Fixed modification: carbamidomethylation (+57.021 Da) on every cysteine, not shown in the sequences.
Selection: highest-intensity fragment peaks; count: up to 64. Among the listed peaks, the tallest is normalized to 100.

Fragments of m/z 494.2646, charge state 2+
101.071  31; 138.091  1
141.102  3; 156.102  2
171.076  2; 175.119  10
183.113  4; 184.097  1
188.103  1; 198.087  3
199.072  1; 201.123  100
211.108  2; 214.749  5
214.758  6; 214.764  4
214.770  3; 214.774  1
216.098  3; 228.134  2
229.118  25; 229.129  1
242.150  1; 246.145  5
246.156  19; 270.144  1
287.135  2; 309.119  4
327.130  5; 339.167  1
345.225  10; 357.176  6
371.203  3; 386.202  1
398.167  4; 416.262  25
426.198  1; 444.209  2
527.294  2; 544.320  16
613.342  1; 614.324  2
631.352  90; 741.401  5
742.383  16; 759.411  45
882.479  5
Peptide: DLQSQAVAR
Assignment confidence: 99%
Runners-up: none in contention
Modifications: none
Formula: C40H70N14O15
Calculated mass: 986.5145 Da
Precursor error: +0.1 ppm
Precursor neutral mass: 986.515 Da
Fragment ions: 175.12 y1, 246.16 y2, 345.23 y3, 416.26 y4, 544.32 y5, 631.35 y6, 759.41 y7, 229.12 b2, 357.18 b3, 444.21 b4, 229.13 y2-NH3, 527.29 y5-NH3, 613.34 y6-H2O, 614.32 y6-NH3, 741.40 y7-H2O, 371.20 y7-H2O 2+, 211.11 b2-H2O, 339.17 b3-H2O, 426.20 b4-H2O, 201.12 a2, 188.10 int. QS-CO, 198.09 int. QS-H2O, 216.10 int. QS, 242.15 int. LQ, 287.14 int. SQA, 386.20 int. SQAV, 101.07 imm Q

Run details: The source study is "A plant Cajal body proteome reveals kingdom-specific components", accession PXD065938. Material from Nicotiana benthamiana was analysed. Conditions of this sample: material: leaf; extract: streptavidin-enriched biotinylated proteins; treatment: biotin labelling; method: Q Exactive HF, top7; pooled peak list. Protease: trypsin. Peaks come from MaxQuant's processed lists, in which most multiply charged fragments are given as 1+.